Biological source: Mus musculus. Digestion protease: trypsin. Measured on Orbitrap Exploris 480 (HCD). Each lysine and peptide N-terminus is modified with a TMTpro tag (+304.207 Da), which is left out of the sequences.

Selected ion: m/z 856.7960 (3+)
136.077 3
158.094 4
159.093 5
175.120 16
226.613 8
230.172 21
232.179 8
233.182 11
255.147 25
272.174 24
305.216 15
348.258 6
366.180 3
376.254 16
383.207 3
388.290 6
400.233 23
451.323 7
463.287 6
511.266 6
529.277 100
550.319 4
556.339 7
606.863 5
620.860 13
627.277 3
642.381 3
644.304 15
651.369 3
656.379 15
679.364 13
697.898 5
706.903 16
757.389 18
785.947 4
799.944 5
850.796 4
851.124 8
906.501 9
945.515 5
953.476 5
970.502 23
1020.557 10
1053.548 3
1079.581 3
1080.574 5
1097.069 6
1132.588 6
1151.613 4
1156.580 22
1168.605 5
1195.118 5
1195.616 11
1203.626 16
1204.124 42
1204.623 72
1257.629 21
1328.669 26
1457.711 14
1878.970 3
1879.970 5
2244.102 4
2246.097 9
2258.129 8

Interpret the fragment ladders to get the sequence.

The 3+ precursor at m/z 856.7960 corresponds to a neutral mass of 2567.366 Da.

y series, reading in from the C-terminus, initial value water plus a proton (19.018):
y1 175.120: +156.102 = R
y2 272.174: +97.054 = P
y3 400.233: +128.059 = Q
y4 529.277: +129.044 = E
y5 644.304: +115.027 = D
y6 757.389: +113.085 = L/I
y8 970.502: +213.113 = tentatively G + R, or N + V, order unknown
y9 1156.580: +186.078 = W
y10 1257.629: +101.049 = T
y11 1328.669: +71.040 = A
y12 1457.711: +129.042 = E
Delta (MH+ - last y): 1110.66 = residues not identified by this step

Beginning at a proton (1.007), read the b ions from the N-terminus:
b1 376.254: +375.247 = A with the terminal +304.21
b2 463.287: +87.033 = S
b3 550.319: +87.032 = S
b4 679.364: +129.045 = E

From b 679.364, y 1457.711 and the neutral mass: 432.31 = K(+304.21)

These singly charged ions give only part of the sequence: ASSEKEATW(213.113 Da)LDEQPR. Read L as L or I.

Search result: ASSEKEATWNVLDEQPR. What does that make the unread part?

NV accounts for the 213.113 gap (calc. 213.111).
Calculated mass 2567.348 Da; observed 2567.366 Da.

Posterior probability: 99%
Peaks accounted for: 529.277: y4, 1328.669: y11, 255.147: y2-NH3, 272.174: y2, 400.233: y3, 970.502: y8, 1156.580: y9, 1257.629: y10, 757.389: y6, 706.903: b8 2+, 376.254: b1, 175.120: y1, 644.304: y5, 305.216: intact tag, 656.379: b7 2+, 1457.711: y12, 679.364: b4, 620.860: b6 2+, 1020.557: b13 2+, 906.501: b11 2+, 851.124: prec-NH3 3+, 556.339: b5 2+, 1097.069: y16 2+, 463.287: b2, 511.266: y4-H2O, 348.258: a1, 945.515: y13 2+, 799.944: b9 2+, 159.093: immonium W, 697.898: b8-H2O 2+, 953.476: y8-NH3, 158.094: y1-NH3, 550.319: b3, 850.796: prec-H2O 3+, 1053.548: y15 2+, 651.369: a4, 627.277: y5-NH3, 383.207: y3-NH3